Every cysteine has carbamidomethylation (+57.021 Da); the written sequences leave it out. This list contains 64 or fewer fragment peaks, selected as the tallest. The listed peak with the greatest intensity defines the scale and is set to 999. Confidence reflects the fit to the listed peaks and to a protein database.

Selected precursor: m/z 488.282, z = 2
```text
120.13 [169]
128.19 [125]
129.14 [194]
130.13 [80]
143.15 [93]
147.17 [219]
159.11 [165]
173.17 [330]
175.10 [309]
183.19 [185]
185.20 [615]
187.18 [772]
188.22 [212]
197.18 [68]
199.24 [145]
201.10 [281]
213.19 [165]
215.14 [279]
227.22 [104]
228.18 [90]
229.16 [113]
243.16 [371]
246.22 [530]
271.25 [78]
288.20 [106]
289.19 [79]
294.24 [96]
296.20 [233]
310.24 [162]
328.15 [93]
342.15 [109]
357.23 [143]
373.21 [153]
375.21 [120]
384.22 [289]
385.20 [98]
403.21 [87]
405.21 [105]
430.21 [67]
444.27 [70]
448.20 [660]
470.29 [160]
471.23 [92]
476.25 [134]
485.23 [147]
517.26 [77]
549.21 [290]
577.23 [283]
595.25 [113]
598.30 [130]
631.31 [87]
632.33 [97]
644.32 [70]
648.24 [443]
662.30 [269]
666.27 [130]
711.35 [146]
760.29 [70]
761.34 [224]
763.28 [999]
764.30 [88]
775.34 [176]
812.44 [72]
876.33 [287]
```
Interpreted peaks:
* 147.17 = y1 +K
* 294.24 = y2 +M(ox)
* 448.20 = y4 +PG
* 549.21 = y5 +T
* 662.30 = y6 +L
* 775.34 = y7 +I
* 876.33 = y8 +T
* 201.10 = b2 +VT
* 129.14 = y1-H2O
* 644.32 = y6-H2O
* 296.20 = b3-H2O
* 812.44 = b8-NH3
* 173.17 = a2
Assignment: VTILTPGM(ox)K
Estimated confidence: 99%
Elemental formula: C43H78N10O13S; Calculated monoisotopic mass: 974.5471 Da; Matched intensity: 25%; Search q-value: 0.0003; Neutral mass: 974.549 Da; Residues whose order the peaks leave open: P6-G7

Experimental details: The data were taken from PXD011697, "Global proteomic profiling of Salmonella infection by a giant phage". The specimen is from Salmonella phage SPN3US. The sample: material: cells; medium: M9CA medium with glucose. Enzymatic digestion was performed using trypsin. MS/MS acquired on Orbitrap Fusion Lumos. Low-resolution MS/MS; allow 0.5 m/z on fragment masses.